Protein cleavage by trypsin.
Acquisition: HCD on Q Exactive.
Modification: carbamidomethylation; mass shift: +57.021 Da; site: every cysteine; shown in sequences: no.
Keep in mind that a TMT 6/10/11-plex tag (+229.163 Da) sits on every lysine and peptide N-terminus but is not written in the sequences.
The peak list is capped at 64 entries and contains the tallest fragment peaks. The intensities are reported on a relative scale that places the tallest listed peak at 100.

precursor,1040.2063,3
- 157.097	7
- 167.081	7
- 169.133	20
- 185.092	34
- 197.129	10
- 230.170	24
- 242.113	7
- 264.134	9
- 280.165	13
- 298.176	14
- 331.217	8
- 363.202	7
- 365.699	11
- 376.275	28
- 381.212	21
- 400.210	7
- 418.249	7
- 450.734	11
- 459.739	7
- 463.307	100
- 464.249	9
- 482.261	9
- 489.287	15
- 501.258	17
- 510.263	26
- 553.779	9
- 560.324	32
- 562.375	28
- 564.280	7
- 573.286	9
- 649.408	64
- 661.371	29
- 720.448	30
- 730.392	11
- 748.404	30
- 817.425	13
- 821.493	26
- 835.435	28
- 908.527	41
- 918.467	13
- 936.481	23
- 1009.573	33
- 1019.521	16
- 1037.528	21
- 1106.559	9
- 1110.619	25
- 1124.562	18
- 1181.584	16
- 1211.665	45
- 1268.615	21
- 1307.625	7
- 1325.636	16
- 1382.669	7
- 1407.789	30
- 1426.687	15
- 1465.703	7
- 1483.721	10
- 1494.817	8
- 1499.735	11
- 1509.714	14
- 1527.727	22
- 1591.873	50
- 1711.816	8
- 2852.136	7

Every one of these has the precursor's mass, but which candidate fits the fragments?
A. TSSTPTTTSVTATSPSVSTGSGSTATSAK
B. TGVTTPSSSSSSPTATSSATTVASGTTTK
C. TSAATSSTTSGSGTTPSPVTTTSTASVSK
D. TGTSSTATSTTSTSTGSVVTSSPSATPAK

TSAATSSTTSGSGTTPSPVTTTSTASVSK, labeled C. Matches (b and y ions) = 3 for A, 2 for B, 29 for C and 6 for D.

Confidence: firm, 99%
Identified fragments:
ion	m/z
int(PS-CO)	157.097
int(PS-H2O)	167.081
int(PV-CO)	169.133
int(PS)	185.092
int(PV)	197.129
whole tag	230.170
int(PVT-H2O)	280.165
int(PVT)	298.176
b1	331.217
y1	376.275
int(PSPV)	381.212
b2	418.249
y2	463.307
int(PSPVT)	482.261
b3	489.287
b4	560.324
y3	562.375
y4	649.408
b5	661.371
y5	720.448
b6-H2O	730.392
b6	748.404
b7-H2O	817.425
y6	821.493
b7	835.435
y7	908.527
b8-H2O	918.467
b8	936.481
y8	1009.573
b9-H2O	1019.521
b9	1037.528
b10-H2O	1106.559
y9	1110.619
b10	1124.562
b11	1181.584
y10	1211.665
b12	1268.615
b13-H2O	1307.625
b13	1325.636
y12	1407.789
b14	1426.687
y13	1494.817
a15	1499.735
b15-H2O	1509.714
b15	1527.727
y14	1591.873
b17	1711.816